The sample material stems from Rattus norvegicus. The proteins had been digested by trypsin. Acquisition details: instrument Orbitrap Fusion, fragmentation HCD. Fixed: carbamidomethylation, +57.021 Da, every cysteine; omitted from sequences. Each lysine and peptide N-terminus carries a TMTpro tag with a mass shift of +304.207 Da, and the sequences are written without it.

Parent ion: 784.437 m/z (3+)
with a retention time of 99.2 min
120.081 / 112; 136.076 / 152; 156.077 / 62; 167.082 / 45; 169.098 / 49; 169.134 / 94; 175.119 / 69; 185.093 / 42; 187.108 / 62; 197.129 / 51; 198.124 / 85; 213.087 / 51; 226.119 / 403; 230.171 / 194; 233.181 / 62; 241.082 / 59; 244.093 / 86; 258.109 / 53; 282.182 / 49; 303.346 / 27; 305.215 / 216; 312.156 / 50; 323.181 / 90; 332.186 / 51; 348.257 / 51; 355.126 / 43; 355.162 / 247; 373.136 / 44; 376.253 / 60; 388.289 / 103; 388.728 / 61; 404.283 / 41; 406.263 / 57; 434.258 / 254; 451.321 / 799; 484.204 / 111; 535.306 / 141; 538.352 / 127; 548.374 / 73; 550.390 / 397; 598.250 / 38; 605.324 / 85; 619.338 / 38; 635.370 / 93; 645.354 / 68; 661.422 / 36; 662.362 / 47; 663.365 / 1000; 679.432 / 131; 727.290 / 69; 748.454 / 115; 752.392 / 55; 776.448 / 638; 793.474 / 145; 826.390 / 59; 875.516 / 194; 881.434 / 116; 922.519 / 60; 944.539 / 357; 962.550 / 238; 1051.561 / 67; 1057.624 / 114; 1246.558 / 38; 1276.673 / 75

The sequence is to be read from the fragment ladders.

The precursor at m/z 784.437 with charge 3+ has a neutral mass of 2350.289 Da.

Reading the y ions from the C-terminus, with water plus a proton (19.018) as the start:
y1 451.321: +432.303 = K(+304.21)
y2 550.390: +99.069 = V
y3 679.432: +129.042 = E
y4 793.474: +114.042 = N
y5 922.519: +129.045 = E
y6 1051.561: +129.042 = E
y8 1276.673: +225.112 = tentatively P + Q, order unknown
Difference between MH+ and the last y ion: 1074.62 = a gap (residues unknown)

The b ions, taken from the N-terminus, build up from a proton (1.007):
b1 434.258: +433.251 = E with the terminal +304.21
b2 535.306: +101.048 = T
b3 663.365: +128.059 = Q
b4 776.448: +113.083 = L/I
b5 875.516: +99.068 = V
b6 962.550: +87.034 = S

Joining the ladders at b 962.550 and y 1276.673: 113.08 = L/I

These singly charged ions give only part of the sequence: ETQLVSL{225.112}EENEVK. Leu and Ile weigh the same, so both are written L.

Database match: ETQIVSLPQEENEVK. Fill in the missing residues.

- PQ: calculated 225.111, observed 225.112
The peptide's calculated mass is 2350.288 Da.

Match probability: 0.99
Explained peaks:
451.321,y1
550.390,y2
679.432,y3
793.474,y4
922.519,y5
1051.561,y6
1276.673,y8
434.258,b1
535.306,b2
663.365,b3
776.448,b4
875.516,b5
962.550,b6
661.422,y3-18
388.728,y4-17^2
645.354,b3-18
944.539,b6-18
1057.624,b7-18
406.263,a1
635.370,a3
748.454,a4
169.098,internal-VS-18
187.108,internal-VS
198.124,internal-PQ-28
226.119,internal-PQ
244.093,internal-EN
258.109,internal-QE
355.126,internal-EEN-18
355.162,internal-PQE
373.136,internal-EEN
484.204,internal-PQEE
598.250,internal-PQEEN
727.290,internal-PQEENE
305.215,tag ion